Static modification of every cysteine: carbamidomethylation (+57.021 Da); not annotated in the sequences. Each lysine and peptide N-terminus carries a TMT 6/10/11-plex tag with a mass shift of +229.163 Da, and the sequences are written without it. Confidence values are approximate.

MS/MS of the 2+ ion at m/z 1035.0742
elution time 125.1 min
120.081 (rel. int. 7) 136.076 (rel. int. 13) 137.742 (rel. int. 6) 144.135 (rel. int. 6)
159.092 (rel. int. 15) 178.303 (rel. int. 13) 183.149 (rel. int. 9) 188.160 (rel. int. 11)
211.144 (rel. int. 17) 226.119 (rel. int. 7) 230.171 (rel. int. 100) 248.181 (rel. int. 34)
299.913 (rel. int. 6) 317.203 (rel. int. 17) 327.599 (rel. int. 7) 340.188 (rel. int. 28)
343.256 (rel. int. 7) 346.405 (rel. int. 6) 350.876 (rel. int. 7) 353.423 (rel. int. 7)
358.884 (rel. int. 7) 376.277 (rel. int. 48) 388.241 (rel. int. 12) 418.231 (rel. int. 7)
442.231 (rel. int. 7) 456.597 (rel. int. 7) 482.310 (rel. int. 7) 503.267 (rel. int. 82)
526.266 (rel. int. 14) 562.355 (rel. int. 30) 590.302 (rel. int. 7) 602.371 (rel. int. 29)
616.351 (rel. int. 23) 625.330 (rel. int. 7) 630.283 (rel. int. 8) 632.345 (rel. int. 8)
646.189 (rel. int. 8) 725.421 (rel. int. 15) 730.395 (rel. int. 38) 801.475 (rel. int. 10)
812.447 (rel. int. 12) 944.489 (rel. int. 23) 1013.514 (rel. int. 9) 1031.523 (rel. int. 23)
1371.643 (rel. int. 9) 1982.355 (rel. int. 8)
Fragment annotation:
376.277: y1 +K
562.355: y2 +W
725.421: y3 +Y
812.447: y4 +S
317.203: b1 +S
388.241: b2 +A
503.267: b3 +D
616.351: b4 +L
730.395: b5 +N
944.489: b7 +VD
1031.523: b8 +S
1013.514: b8-H2O
442.231: DLNV internal
136.076: Y immonium
159.092: W immonium
230.171: tag ion
First choice: SADLNVDSIISYWK
Posterior probability: 0.99
Calculated mass: 2068.1247 Da
Precursor error: +4.4 ppm
Explained intensity: 60%
Taxon: Mus musculus
Order not shown by the fragments: V6-D7

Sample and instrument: The sample analysed here came from Mus musculus. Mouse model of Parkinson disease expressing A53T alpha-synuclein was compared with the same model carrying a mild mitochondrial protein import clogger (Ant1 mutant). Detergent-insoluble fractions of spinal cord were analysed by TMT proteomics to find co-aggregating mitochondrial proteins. Recorded for this sample: material: spinal cord, Triton X-100 insoluble fraction; extract: 0.5% Triton X-100 insoluble fraction. Protease for the digest: trypsin. What were the spectra measured on? Orbitrap Fusion Lumos.